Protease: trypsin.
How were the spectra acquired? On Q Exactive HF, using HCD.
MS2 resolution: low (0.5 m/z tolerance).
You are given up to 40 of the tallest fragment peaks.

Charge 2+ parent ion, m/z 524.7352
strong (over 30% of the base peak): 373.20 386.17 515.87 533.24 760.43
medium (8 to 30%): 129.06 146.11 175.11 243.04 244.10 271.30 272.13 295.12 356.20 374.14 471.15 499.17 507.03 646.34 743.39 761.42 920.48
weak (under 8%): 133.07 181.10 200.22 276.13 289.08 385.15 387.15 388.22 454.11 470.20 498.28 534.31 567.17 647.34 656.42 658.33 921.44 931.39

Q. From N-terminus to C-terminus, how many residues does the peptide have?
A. The peptide has 8 residues.

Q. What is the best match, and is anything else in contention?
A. QC(cam)NLC(cam)PTR (confidence 0.99)

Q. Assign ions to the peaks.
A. prec-H2O^2+ at 515.87, y3 at 373.20, y6 at 760.43, y4 at 533.24, b3-NH3 at 386.17, y5 at 646.34, y1 at 175.11, b2-NH3 at 272.13, y7 at 920.48, b4-NH3 at 499.17, y3-NH3 at 356.20, y6 isotope at 761.42, y6-NH3 at 743.39, y3 isotope at 374.14, y4 isotope at 534.31, b4-H2O at 498.28, y2 at 276.13, b2 at 289.08, b5-H2O at 658.33, y7 isotope at 921.44, b3-H2O at 385.15, y5 isotope at 647.34, b3-NH3 isotope at 387.15

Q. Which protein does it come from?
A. SPATS2-like protein (SPATS2L, Q9NUQ6), residues 532 to 539.

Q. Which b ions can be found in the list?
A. b2.